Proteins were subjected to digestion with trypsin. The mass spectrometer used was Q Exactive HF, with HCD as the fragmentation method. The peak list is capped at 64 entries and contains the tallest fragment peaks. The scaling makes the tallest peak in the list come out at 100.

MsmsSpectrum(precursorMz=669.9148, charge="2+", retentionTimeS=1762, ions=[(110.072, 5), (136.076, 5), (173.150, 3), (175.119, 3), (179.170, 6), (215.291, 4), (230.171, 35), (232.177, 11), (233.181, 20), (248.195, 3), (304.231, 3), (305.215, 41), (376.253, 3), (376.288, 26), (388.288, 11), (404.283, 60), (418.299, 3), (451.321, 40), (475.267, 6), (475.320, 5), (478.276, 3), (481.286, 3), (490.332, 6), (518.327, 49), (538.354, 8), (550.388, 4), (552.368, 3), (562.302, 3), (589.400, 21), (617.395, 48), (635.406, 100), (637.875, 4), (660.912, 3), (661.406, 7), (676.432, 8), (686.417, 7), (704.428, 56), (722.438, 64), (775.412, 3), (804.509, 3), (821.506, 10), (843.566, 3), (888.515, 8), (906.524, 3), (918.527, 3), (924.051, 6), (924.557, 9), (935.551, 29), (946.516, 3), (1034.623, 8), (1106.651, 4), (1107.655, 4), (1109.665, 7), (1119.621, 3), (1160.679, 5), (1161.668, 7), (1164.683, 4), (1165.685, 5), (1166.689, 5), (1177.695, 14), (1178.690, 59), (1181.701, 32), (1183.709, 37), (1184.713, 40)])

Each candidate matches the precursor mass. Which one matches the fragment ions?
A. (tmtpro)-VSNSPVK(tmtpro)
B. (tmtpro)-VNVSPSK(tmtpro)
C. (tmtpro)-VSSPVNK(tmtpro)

Candidate B. Per candidate, the matched b and y ions number 5 for A, 11 for B and 4 for C.

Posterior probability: 99%
What each peak is: 305.215 cleaved tag, 376.288 a1, 404.283 b1, 451.321 y1, 490.332 a2, 518.327 b2, 538.354 y2, 589.400 a3, 617.395 b3, 635.406 y3, 660.912 precursor-H2O^2+, 661.406 precursor-NH3^2+, 676.432 a4, 686.417 b4-H2O, 704.428 b4, 722.438 y4, 821.506 y5, 888.515 b6, 918.527 y6-NH3, 935.551 y6